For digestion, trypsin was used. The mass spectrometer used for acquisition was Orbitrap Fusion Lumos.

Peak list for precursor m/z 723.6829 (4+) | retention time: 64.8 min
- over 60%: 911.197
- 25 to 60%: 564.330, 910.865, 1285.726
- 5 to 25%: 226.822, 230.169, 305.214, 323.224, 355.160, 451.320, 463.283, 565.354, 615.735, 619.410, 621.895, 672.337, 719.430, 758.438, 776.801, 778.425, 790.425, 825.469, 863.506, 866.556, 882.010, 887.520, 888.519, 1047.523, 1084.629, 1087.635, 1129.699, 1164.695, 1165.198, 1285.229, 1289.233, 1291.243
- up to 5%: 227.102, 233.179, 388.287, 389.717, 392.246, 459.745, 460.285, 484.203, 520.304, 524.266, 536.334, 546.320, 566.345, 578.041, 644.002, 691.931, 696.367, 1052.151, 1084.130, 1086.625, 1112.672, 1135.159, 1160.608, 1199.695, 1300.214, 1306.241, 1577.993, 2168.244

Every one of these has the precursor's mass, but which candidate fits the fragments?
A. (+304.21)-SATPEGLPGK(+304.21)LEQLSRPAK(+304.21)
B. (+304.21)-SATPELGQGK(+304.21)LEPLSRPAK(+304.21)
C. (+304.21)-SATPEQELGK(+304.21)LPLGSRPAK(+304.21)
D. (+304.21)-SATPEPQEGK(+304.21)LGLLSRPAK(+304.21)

(+304.21)-SATPEQELGK(+304.21)LPLGSRPAK(+304.21), listed as C. Count of matched b and y ions: 9 for A, 9 for B, 20 for C and 9 for D.

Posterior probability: 99%
Ions assigned: 564.33 -> b3 | 719.43 -> precursor-NH3^4+ | 866.56 -> y11^2+ | 1165.20 -> y16^2+ iso1 | 1129.70 -> y8 | 619.41 -> y3 | 790.43 -> b5 | 565.35 -> y8^2+ | 882.01 -> b11^2+ | 1164.70 -> y16^2+ | 463.28 -> b2 | 776.80 -> y16^3+ | 451.32 -> y1 | 825.47 -> b10^2+ | 758.44 -> b16^3+ | 621.90 -> y9^2+ | 305.21 -> intact tag | 615.74 -> y12^3+ | 1047.52 -> b7 | 355.16 -> int(PEQ) | 392.25 -> b1 | 484.20 -> int(PEQE) | 578.04 -> y11^3+ | 1112.67 -> y8-NH3 | 546.32 -> b3-H2O | 536.33 -> a3 | 460.29 -> y6^2+ | 1160.61 -> b8